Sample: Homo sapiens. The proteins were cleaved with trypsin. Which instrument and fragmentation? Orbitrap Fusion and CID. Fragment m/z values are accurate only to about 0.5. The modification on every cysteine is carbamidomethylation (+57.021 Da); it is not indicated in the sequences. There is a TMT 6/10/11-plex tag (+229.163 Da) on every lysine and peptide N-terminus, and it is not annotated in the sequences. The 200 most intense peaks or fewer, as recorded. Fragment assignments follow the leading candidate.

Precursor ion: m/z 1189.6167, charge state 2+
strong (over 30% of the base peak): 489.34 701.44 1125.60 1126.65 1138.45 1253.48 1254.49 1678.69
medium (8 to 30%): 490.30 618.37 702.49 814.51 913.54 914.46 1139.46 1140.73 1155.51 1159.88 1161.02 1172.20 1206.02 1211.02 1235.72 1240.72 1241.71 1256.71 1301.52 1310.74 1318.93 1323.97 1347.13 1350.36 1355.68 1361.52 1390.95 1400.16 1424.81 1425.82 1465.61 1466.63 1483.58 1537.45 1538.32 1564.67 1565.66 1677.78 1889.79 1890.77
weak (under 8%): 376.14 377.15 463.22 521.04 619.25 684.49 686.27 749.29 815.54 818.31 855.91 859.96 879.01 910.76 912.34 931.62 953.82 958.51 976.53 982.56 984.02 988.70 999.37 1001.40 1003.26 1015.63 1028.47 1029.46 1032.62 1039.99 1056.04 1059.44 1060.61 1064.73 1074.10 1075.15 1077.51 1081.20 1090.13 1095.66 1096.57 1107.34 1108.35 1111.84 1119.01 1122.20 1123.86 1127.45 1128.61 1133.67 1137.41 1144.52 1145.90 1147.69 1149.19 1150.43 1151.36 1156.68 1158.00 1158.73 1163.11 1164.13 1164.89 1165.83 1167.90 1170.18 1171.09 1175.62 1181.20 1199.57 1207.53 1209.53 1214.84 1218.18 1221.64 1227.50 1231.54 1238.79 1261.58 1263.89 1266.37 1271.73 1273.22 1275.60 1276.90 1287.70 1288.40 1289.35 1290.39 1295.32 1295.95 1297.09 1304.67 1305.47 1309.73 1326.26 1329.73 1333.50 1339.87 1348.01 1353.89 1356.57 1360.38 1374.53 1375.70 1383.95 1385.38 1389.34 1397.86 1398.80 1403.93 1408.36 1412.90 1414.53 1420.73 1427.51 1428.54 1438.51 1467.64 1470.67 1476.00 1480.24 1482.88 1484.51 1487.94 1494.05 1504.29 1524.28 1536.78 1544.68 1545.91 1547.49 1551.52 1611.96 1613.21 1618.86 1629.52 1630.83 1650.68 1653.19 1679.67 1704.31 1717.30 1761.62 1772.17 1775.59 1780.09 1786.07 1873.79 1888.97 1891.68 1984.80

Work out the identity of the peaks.
y2 = 489.34, y4 = 701.44, y5 = 814.51, y6 = 913.54, y8 = 1125.60, y9 = 1240.72, y10 = 1355.68, y14 = 1888.97, b2 = 490.30, b3 = 618.37, b7 = 1138.45, b8 = 1253.48, b10 = 1465.61, b11 = 1564.67, b12 = 1677.78, b14 = 1889.79, b3 M+1 = 619.25, y4 M+1 = 702.49, y6 M+1 = 914.46, b7 M+1 = 1139.46, y9 M+1 = 1241.71, y10 M+1 = 1356.57

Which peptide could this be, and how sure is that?
FLQMCNDDPDVLPDLK (0.99)

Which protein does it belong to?
2-oxoglutarate dehydrogenase complex component E1 (OGDH, Q02218), residues 798 to 813.

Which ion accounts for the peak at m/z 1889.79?
Assignment for m/z 1889.79: b14, i.e. the first 14 residues (FLQMCNDDPDVLPD), charge 1+.

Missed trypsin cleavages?
Zero.

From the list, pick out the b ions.
b2, b3, b7, b8, b10, b11, b12 and b14.